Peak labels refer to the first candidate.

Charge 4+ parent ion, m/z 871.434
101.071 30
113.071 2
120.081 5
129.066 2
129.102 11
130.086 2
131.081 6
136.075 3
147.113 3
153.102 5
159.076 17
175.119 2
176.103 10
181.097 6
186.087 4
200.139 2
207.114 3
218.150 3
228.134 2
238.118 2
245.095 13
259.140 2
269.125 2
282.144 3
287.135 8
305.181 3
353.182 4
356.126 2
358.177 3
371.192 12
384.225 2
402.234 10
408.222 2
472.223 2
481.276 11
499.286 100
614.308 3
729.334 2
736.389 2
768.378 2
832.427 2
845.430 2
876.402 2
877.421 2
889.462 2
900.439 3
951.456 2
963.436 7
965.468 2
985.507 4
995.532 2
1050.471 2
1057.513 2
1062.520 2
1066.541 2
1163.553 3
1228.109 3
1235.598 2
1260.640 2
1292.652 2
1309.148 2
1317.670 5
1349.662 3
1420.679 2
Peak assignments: y1 147.113, y2 218.150, y3 305.181, y4 402.234, y5 499.286, y6 614.308, y7 729.334, y8 876.402, y9 963.436, y11 1163.553, b2 159.076, b3 287.135, b23^2 1260.640, y1-H2O 129.102, y1-NH3 130.086, y2-H2O 200.139, y4-H2O 384.225, y5-H2O 481.276, b3-H2O 269.125, a2 131.081, a3 259.140, int(GQ) 186.087, int(IN) 228.134, int(PM[Oxidation]) 245.095, int(PPS) 282.144, int(PPSA) 353.182, int(PM[Oxidation]I) 358.177, int(PM[Oxidation]IN) 472.223, immonium Q 101.071, immonium F 120.081, immonium Y 136.075
Peptide candidates:
- TGQPM[Oxidation]INLYTDRETGKLKGEATVSFDDPPSAK | high
Mods: oxidation on M5
Formula: C150H240N40O53S
Theoretical neutral mass: 3481.7035 Da
Intensity explained: 73%
Bond coverage: 12 of 31
Protein: RNA-binding protein FUS (FUS, P35637)
Location: 317-348
Neutral mass: 3481.707 Da

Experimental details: The specimen is from Homo sapiens. The sample: material: peripheral blood mononuclear cells; treatment: inflammatory stimulation plus dexamethasone; extract: nuclear proteins; method: Q Exactive LC-MS/MS. enzyme=trypsin. Fragmentation by HCD.